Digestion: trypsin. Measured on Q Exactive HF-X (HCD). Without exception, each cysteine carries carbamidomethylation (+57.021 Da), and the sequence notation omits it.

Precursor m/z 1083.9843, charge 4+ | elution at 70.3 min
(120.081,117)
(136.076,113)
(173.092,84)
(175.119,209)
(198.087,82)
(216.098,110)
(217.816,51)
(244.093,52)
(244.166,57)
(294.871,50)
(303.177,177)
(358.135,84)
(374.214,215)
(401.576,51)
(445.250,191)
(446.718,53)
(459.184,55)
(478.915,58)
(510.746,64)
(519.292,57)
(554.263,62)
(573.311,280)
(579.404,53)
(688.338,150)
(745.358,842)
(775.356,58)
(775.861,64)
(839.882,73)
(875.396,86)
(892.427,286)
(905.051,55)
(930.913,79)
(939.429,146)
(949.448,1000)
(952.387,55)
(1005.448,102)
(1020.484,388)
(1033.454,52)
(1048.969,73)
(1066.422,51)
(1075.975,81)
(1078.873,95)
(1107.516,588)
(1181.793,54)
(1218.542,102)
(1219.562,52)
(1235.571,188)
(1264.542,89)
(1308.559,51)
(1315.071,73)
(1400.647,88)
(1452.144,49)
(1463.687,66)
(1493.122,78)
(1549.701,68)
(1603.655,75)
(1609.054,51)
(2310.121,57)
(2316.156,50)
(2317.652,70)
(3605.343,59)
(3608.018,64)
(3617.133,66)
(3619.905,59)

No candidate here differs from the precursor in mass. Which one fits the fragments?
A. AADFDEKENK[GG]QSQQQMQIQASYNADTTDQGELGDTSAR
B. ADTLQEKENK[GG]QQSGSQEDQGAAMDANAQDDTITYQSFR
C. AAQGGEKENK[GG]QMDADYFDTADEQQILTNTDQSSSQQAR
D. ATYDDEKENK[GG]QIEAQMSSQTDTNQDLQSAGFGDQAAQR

ATYDDEKENK[GG]QIEAQMSSQTDTNQDLQSAGFGDQAAQR, labeled D.

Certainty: strong, 95%
Fragment ions: 949.45 -> y(9); 745.36 -> y(7); 1107.52 -> y(11); 1020.48 -> y(10); 892.43 -> y(8); 573.31 -> y(5); 374.21 -> y(3); 175.12 -> y(1); 445.25 -> y(4); 1235.57 -> y(12); 303.18 -> y(2); 688.34 -> y(6); 939.43 -> b(15)^2; 120.08 -> imm. F; 136.08 -> imm. Y; 216.10 -> internal SQ; 1218.54 -> y(12)-NH3; 875.40 -> b(14)^2; 358.14 -> internal NQD; 173.09 -> b(2); 198.09 -> internal SQ-H2O; 1075.98 -> y(20)^2; 930.91 -> b(15)-NH3^2; 1493.12 -> b(25)^2; 839.88 -> b(13)^2; 1549.70 -> b(12); 1463.69 -> y(14); 510.75 -> y(10)^2; 775.86 -> b(12)^2 isotope; 554.26 -> y(11)^2; 775.36 -> b(12)^2; 952.39 -> b(8); 459.18 -> internal DTNQ; 446.72 -> y(8)^2; 244.09 -> internal EN; 1033.45 -> b(26)^3; 1066.42 -> b(9); 1308.56 -> b(10)